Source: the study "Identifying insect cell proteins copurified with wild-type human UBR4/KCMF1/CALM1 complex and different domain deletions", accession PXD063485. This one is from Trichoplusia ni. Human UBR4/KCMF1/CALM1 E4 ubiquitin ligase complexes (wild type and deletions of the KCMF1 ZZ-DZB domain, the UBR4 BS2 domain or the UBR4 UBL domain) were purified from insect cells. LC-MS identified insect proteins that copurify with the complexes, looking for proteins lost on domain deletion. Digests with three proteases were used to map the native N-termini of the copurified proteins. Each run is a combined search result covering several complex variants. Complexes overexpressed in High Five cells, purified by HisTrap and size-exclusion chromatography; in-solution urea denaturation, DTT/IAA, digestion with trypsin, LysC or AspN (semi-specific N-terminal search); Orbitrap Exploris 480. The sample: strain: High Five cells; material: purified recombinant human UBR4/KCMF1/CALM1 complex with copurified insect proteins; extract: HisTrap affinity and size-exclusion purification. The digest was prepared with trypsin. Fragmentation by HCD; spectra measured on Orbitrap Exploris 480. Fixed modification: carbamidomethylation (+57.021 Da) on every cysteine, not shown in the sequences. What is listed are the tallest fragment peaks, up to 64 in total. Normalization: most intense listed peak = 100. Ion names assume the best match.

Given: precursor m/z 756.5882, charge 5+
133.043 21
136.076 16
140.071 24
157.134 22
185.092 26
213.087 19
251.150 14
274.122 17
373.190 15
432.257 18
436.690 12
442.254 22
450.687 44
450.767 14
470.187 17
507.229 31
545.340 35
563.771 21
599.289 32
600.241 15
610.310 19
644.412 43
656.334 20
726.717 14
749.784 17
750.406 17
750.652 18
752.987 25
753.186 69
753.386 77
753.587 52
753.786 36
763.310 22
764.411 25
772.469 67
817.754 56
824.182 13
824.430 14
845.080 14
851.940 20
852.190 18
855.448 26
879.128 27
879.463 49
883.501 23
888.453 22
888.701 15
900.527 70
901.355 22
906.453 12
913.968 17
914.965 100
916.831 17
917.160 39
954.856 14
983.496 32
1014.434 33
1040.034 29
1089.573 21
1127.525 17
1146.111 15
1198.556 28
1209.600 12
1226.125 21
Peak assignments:
133.043 → immonium C(cam)
136.076 → immonium Y
213.087 → b2-NH3
251.150 → int. HL
274.122 → int. IC
373.190 → int. CLV
432.257 → y3
442.254 → y7-NH3++
450.687 → b7-H2O++
450.767 → y7++
470.187 → b4-NH3
507.229 → b8-H2O++
545.340 → y4
563.771 → b9-H2O++
599.289 → b10-H2O++
600.241 → b5-H2O
610.310 → y15+++
644.412 → y5
726.717 → y18+++
752.987 → p-H2O^5
753.186 → p-NH3^5
753.386 → p-NH3^5 13C
753.587 → p-NH3^5 13C2
753.786 → p-NH3^5 13C3
763.310 → b6-H2O
764.411 → y19+++
772.469 → y6
817.754 → y20+++
855.448 → y21+++
879.128 → y22+++
879.463 → y22+++ 13C
883.501 → y7-NH3
900.527 → y7
901.355 → b7-NH3
906.453 → y15-NH3++
914.965 → y15++
916.831 → y23+++
917.160 → y23+++ 13C
983.496 → y16++
1014.434 → b8-NH3
1040.034 → y17++
1089.573 → y18++
1127.525 → b9-NH3
1146.111 → y19++
1198.556 → b10-NH3
1209.600 → b20-NH3++
1226.125 → y20++
Candidate sequences:
* QTEQMYHLLAICLVLHPQCVDESIQQVLREK [90%]
Mods: only the fixed ones | Chemical formula: C164H268N46O50S3 | Monoisotopic mass: 3777.9005 Da | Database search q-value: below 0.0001 | Protein match: Eukaryotic translation initiation factor 3 subunit L (LOC113496841, A0A7E5VUJ5) | Observed mass: 3777.905 Da